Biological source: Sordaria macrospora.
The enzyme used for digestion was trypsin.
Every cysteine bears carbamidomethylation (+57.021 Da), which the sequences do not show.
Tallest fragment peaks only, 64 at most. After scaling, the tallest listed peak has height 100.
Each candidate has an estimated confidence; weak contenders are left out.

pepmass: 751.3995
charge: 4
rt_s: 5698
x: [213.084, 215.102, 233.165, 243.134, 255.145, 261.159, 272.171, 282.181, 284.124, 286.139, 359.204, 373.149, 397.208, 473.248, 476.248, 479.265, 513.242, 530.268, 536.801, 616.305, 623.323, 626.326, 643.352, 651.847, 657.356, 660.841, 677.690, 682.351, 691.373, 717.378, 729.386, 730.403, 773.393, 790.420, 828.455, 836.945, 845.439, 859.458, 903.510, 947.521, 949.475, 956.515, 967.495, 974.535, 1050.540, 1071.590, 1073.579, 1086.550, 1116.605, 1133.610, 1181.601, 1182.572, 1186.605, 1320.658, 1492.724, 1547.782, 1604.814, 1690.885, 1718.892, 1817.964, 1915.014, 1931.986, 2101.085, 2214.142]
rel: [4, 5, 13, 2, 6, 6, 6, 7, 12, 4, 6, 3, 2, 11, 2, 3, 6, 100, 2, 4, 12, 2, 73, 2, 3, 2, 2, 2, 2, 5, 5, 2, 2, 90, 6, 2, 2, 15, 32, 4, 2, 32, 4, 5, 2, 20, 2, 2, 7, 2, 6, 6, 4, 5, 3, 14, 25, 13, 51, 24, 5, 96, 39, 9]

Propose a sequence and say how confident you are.
KAEFFKPVWGEIDGLVDPALFIGNSPR
Reliability: confident

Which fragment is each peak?
VD internal at 215.102, LF-CO internal at 233.165, EI internal at 243.134, y2-NH3 at 255.145, LF internal at 261.159, y2 at 272.171, PAL internal at 282.181, DPA internal at 284.124, IDG internal at 286.139, y3 at 359.204, WGE internal at 373.149, DPAL internal at 397.208, y4 at 473.248, b4 at 476.248, y9-NH3++ at 479.265, y5-NH3 at 513.242, y5 at 530.268, b5 at 623.323, y6-NH3 at 626.326, y6 at 643.352, PVWGEI internal at 682.351, y13-NH3++ at 691.373, y7-NH3 at 773.393, y7 at 790.420, b15++ at 859.458, y8 at 903.510, b8 at 947.521, y9-H2O at 956.515, y9 at 974.535, b19++ at 1050.540, y10 at 1071.590, b9 at 1133.610, y11 at 1186.605, b13 at 1547.782, b14 at 1604.814, b17 at 1931.986

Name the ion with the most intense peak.
The ion at m/z 530.268 is y5, corresponding to the last 5 residues (GNSPR), charge 1+.

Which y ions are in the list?
y2, y3, y4, y5, y6, y7, y8, y9, y10 and y11.